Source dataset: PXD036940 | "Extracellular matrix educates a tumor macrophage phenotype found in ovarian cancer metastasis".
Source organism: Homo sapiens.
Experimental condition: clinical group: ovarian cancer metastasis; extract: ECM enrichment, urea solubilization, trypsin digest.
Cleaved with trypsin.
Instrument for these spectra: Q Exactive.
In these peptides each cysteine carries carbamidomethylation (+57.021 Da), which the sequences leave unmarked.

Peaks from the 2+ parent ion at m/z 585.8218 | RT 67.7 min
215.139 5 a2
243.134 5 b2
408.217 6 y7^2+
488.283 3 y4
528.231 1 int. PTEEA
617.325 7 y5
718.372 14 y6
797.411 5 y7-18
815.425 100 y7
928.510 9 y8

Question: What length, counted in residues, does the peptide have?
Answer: Its length is 10 residues.

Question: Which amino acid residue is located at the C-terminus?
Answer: The residue is arginine (R).

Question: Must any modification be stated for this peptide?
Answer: No reportable modification.

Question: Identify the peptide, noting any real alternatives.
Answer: ELIPTEEALR
Estimated probability: 0.99

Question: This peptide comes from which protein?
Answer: Plectin (PLEC, Q15149), residues 3926 to 3935.

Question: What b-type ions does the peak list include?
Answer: b2.

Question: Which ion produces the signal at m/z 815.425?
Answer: m/z 815.425 is labelled y7, which refers to the last 7 residues (PTEEALR), charge 1+.

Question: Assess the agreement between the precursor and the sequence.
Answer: The m/z calculates to 585.8219, so the error is -0.1 ppm.